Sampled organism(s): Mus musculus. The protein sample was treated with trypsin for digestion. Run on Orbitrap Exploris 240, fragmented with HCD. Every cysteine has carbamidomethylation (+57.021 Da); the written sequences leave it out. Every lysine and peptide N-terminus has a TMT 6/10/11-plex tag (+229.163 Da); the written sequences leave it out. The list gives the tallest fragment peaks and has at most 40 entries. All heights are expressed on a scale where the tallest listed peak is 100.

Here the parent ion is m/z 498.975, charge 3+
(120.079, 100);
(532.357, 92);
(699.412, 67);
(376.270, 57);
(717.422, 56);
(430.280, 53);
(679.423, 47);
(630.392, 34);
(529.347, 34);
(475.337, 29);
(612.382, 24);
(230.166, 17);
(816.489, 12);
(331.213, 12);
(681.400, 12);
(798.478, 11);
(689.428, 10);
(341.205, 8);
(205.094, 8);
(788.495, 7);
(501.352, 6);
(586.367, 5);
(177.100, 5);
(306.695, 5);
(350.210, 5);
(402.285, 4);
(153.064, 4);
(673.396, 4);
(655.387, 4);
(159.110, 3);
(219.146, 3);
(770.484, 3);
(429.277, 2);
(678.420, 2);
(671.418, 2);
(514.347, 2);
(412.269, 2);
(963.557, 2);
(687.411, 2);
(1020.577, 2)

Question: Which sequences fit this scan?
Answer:
* TVVTSVFGVK (prob. 99%)

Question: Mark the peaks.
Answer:
376.270	y1
475.337	y2
532.357	y3
679.423	y4
331.213	b1
430.280	b2
529.347	b3
630.392	b4
717.422	b5
816.489	b6
963.557	b7
1020.577	b8
514.347	y3-H2O
412.269	b2-H2O
612.382	b4-H2O
699.412	b5-H2O
798.478	b6-H2O
402.285	a2
501.352	a3
689.428	a5
788.495	a6
177.100	int FG-CO
205.094	int FG
120.079	immonium F
230.166	whole tag

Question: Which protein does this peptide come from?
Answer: Isoleucine--tRNA ligase, cytoplasmic (Iars1, Q8BU30), residues 1116 to 1125.